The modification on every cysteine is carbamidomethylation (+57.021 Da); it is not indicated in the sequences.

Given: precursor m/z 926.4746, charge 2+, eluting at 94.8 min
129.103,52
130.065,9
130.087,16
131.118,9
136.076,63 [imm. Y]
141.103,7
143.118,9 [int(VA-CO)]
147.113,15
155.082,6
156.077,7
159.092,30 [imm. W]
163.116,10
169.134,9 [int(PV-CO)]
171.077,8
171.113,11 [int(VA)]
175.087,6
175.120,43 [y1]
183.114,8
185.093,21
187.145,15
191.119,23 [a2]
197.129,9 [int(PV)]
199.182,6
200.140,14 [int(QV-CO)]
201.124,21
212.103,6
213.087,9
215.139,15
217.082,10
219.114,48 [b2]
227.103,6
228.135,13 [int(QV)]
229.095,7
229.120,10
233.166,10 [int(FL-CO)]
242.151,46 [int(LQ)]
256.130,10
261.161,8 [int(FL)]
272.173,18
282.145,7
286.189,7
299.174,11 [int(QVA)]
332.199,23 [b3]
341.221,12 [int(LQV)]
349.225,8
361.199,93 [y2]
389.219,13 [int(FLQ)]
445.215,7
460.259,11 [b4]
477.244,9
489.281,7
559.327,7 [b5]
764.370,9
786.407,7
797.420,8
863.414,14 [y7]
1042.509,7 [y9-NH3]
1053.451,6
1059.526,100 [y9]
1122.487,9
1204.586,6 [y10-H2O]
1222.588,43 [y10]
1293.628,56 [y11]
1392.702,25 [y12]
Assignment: AFLQVAYPVSVNSDWR
Chance of being right: 0.99
Modified residues: none
Molecular formula: C86H126N22O24
Calculated monoisotopic mass: 1850.9315 Da
Error: +1.7 ppm
Explained intensity: 66%
Bonds covered: 9 of 15
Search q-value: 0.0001
Source protein: Ion-translocating oxidoreductase complex subunit D (rfnD, Q1Q5X4)
Protein positions: 137-152
Organism: Kuenenia stuttgartiensis
Observed mass: 1850.935 Da
Residues whose order the peaks leave open: A1-F2, P8-V9, S10-D14

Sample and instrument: The study's record names Candidatus Kuenenia stuttgartensis and Candidatus Brocadia sapporoensis. Recorded for this sample: material: enrichment culture biomass. Digested with trypsin. The spectra come from Q Exactive, and fragmentation was by HCD.